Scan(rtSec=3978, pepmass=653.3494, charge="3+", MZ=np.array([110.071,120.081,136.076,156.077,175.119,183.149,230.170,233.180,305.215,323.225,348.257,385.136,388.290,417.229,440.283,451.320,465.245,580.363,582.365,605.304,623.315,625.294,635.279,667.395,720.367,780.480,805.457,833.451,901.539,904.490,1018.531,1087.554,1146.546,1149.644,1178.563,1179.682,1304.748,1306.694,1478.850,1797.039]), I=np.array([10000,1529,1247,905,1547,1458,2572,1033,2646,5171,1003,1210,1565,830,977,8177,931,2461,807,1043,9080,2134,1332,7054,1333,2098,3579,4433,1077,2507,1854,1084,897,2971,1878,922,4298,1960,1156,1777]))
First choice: (+304.21)-C(+57.02)TGPIANC(+57.02)LSEK(+304.21)
How sure: high, 99%
Calculated monoisotopic mass: 1957.0258 Da | Precursor mass error: +0.3 ppm | Intensity explained: 49% | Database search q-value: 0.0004 | From protein: E3 ubiquitin-protein ligase CBL-B (Cblb, Q8K4S7) | Species: Rattus norvegicus | Measured neutral mass: 1957.026 Da
Assignments: tag ion at 305.215; y1 at 451.320; b1 at 465.245; y2 at 580.363; b3-H2O at 605.304; b3 at 623.315; y3 at 667.395; b4 at 720.367; y4 at 780.480; a5 at 805.457; b5 at 833.451; b6 at 904.490; b7 at 1018.531; b8 at 1178.563

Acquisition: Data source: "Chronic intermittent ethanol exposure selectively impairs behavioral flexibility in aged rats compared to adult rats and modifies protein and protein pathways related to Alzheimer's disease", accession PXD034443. Sample species: Rattus norvegicus. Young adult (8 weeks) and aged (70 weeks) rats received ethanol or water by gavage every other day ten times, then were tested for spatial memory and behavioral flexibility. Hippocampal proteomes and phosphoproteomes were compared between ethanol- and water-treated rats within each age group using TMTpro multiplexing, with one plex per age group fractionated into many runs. Experimental condition: material: hippocampus; time: young adult (8 weeks old at start); tmt mix: ethanol gavage and water gavage rats; fraction: 4. The digestion used trypsin. For these measurements the instrument was Q Exactive HF.